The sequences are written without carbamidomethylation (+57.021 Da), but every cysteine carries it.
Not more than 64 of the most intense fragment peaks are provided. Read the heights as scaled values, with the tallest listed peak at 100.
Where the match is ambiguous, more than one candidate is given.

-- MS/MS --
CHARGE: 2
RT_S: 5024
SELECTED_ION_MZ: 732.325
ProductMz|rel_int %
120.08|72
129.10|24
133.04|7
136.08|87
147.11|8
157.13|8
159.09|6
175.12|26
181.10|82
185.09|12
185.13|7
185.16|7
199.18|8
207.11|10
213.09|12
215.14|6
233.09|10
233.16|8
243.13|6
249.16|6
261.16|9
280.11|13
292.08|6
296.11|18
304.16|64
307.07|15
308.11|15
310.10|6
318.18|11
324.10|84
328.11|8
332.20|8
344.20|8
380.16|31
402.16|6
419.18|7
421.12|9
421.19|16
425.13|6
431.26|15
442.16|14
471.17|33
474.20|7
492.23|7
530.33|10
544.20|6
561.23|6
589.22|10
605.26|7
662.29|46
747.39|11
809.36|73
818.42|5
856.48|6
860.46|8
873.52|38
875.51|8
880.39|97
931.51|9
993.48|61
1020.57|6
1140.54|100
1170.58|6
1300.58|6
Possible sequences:
* YCFLAFGWDER | high, 99%
Elemental formula: C69H90N16O18S
Calculated monoisotopic mass: 1462.6340 Da
Explained intensity: 66%
Peak identities: immonium F = 120.08, immonium C(cam) = 133.04, immonium Y = 136.08, int(LA-CO) = 157.13, immonium W = 159.09, y1 = 175.12, int(LA) = 185.13, int(FL-CO) = 233.16, int(FL) = 261.16, int(CF-CO) = 280.11, a2 = 296.11, y2 = 304.16, int(CF) = 308.11, b2 = 324.10, int(FLA) = 332.20, y3-NH3 = 402.16, y3 = 419.18, int(CFL) = 421.19, b3 = 471.17, int(CFLA) = 492.23, y4 = 605.26, y5 = 662.29, y6 = 809.36, y7 = 880.39, y8 = 993.48, y9 = 1140.54, y10 = 1300.58
Looks chimeric with: DPDNFPFVVLGNK (2+, m/z 731.37): y1 = 147.11, b2 = 213.09, y3 = 318.18, b3 = 328.11, y4 = 431.26, b4 = 442.16, y5 = 530.33, b5 = 589.22, y8 = 873.52

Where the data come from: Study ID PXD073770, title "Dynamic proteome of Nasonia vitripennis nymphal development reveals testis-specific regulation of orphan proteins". Species of origin: Nasonia vitripennis. Enzyme: trypsin. The instrument in this experiment was Q Exactive HF.